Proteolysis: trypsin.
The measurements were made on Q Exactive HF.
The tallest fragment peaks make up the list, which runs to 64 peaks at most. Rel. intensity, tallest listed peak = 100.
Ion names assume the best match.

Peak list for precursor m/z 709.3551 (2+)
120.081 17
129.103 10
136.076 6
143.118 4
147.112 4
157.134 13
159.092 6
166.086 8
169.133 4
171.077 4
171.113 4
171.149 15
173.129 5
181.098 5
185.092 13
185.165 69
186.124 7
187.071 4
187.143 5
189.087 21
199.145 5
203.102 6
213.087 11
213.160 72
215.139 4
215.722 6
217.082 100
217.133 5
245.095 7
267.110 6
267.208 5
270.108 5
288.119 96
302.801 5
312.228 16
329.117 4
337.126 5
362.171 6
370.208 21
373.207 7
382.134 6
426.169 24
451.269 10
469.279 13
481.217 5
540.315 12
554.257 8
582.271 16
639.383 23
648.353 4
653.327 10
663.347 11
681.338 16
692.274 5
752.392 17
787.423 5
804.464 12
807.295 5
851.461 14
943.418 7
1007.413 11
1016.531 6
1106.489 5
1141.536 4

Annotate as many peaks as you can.
y2 +M[+15.9949]Y 329.117
y3 +P 426.169
y5 +EH 692.274
y6 +D 807.295
y8 +SI 1007.413
y9 +V 1106.489
b2 +VL 213.160
b3 +V 312.228
y3-CH4SO 362.171
y8-CH4SO 943.418
a2 185.165
int(DEH) 382.134
imm Y 136.076

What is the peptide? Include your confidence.
VLVVSIDEHPM[+15.9949]Y, very high

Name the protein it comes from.
Laccase abr2 (abr2, E9RBR0, Aspergillus fumigatus), residues 293 to 304 (not unique: other genes encoding it, 6).

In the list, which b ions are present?
b2 and b3.